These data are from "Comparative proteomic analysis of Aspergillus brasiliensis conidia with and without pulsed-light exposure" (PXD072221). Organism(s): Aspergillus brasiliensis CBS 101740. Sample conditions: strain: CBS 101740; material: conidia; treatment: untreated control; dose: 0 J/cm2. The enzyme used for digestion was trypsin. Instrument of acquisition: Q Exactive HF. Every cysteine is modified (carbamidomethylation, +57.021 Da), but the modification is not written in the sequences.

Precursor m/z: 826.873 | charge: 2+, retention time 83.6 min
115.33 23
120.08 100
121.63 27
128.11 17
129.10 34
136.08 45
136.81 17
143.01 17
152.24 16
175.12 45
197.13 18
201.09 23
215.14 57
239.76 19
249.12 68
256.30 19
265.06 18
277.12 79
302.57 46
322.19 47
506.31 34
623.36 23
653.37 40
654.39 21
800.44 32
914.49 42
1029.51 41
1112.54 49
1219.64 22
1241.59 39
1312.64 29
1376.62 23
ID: FEAEM[+15.9949]DNFFALFR
Probability correct: 0.99
Matched intensity: 57% | Protein match: UTP--glucose-1-phosphate uridylyltransferase (ASPBRDRAFT_59659, A0A1L9U4G0) | Residues: 68-80 | Protein's organism: Aspergillus brasiliensis | Neutral mass: 1651.731 Da | Order taken from the database: F1-E2, A3-M5, A10-L11
Assigned peaks:
immonium F: 120.08
y1: 175.12
internal-EA: 201.09
a2: 249.12
b2: 277.12
y2: 322.19
y4: 506.31
y5: 653.37
y6: 800.44
y7: 914.49
y8: 1029.51
y10-CH4SO: 1241.59
y11-CH4SO: 1312.64
y11: 1376.62